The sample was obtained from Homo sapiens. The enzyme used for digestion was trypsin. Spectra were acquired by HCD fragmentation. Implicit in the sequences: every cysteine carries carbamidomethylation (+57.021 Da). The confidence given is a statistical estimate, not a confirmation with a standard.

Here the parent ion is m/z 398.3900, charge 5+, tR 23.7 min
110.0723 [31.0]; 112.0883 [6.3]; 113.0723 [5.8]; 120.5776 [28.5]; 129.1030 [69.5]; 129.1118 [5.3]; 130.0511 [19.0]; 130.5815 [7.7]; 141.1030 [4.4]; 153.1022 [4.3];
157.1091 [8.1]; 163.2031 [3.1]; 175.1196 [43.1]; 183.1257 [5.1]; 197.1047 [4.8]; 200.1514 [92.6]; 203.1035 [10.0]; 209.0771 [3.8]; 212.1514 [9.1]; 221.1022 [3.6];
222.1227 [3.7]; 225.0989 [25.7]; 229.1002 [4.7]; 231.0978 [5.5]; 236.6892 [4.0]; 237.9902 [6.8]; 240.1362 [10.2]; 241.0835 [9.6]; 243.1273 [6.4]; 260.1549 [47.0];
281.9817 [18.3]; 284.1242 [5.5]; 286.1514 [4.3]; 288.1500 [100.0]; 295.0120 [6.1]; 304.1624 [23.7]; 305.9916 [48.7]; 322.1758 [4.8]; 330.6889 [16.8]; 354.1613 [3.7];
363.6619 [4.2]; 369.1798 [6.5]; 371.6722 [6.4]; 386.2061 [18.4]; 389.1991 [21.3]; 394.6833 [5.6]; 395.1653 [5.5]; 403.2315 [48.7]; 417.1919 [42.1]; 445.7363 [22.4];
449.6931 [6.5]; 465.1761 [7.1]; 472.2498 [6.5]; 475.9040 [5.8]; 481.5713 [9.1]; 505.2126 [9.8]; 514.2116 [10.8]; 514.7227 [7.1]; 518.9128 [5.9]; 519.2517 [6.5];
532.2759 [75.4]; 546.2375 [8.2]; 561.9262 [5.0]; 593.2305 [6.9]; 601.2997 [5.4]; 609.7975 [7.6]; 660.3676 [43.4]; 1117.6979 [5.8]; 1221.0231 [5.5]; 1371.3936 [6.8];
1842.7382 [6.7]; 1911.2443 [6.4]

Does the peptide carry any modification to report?
None to report.

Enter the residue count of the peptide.
16 residues.

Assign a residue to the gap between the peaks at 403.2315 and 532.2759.
Peak-to-peak difference 129.0444; matches glutamate (E), residue mass 129.0426.

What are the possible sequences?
{"RMEESHQEATEKEVER": "confident"}

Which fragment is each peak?
175.1196 = y1, 304.1624 = y2, 403.2315 = y3, 532.2759 = y4, 660.3676 = y5, 330.6889 = y5(2+), 445.7363 = y7(2+), 609.7975 = y10(2+), 481.5713 = y12(3+), 288.1500 = b2, 417.1919 = b3, 546.2375 = b4, 449.6931 = b7(2+), 514.2116 = b8(2+), 157.1091 = y1-H2O, 286.1514 = y2-H2O, 386.2061 = y3-NH3, 322.1758 = y5-NH3(2+), 472.2498 = y8-H2O(2+), 601.2997 = y10-NH3(2+), 505.2126 = b8-H2O(2+), 129.1118 = a1, 260.1549 = a2, 389.1991 = a3, 197.1047 = int(SH-CO), 203.1035 = int(TE-CO), 225.0989 = int(SH), 231.0978 = int(TE), 110.0723 = H immonium, 112.0883 = R-NH3 immonium

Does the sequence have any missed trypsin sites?
2, after R1 and K12.

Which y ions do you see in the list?
y1, y2, y3, y4, y5, y7, y10 and y12.